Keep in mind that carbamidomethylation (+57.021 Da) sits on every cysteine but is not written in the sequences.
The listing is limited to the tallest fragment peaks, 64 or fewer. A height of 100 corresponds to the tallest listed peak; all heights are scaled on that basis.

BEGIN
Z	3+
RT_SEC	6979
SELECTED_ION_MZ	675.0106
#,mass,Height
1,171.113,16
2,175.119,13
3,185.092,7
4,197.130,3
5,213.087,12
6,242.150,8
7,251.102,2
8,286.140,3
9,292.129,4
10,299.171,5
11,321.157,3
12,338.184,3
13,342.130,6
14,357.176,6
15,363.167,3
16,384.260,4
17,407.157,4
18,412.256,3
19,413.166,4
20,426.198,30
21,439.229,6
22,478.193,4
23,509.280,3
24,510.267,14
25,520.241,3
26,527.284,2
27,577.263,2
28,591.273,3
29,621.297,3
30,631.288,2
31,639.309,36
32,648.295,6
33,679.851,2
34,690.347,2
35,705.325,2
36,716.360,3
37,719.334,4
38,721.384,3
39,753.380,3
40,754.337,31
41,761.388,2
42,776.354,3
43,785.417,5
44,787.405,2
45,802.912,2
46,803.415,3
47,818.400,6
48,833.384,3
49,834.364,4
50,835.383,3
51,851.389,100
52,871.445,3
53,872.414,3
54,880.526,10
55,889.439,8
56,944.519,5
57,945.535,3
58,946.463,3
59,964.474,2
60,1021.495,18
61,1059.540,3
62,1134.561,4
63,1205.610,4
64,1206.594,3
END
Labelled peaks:
175.12  y(1) +R
338.18  y(2) +Y
439.23  y(3) +T
510.27  y(4) +A
639.31  y(5) +E
754.34  y(6) +D
851.39  y(7) +P
426.20  y(7)++
964.47  y(8) +I
1021.50  y(9) +G
1205.61  y(11) +AL
171.11  b(2) +GI
242.15  b(3) +A
299.17  b(4) +G
412.26  b(5) +L
527.28  b(6) +D
690.35  b(7) +Y
818.40  b(8) +Q
889.44  b(9) +A
1059.54  b(11) +LG
321.16  y(2)-NH3
621.30  y(5)-H2O
833.38  y(7)-H2O
834.36  y(7)-NH3
946.46  y(8)-H2O
872.41  b(9)-NH3
384.26  a(5)
185.09  PD-CO internal
213.09  PD internal
286.14  GLD internal
292.13  YQ internal
342.13  PDE internal
357.18  AGLD internal
363.17  YQA internal
407.16  DYQ internal
413.17  PDEA internal
478.19  DYQA internal
520.24  LDYQ internal
Sequences that fit:
- GIAGLDYQALGIPDEATYR (0.99)
PTMs: none
Chemical formula: C90H139N23O30
Theoretical neutral mass: 2022.0058 Da
Mass error: +2.0 ppm
Share of listed intensity explained: 82%
Backbone bonds with an ion: 17 of 18
Taxon: Cupriavidus metallidurans
Order not shown by the fragments: G1-I2

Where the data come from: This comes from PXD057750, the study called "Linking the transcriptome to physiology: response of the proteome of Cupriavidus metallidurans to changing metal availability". The origin of the sample is Cupriavidus metallidurans CH34. The proteins were cleaved with trypsin. Recorded with HCD fragmentation (instrument: Orbitrap Exploris 480).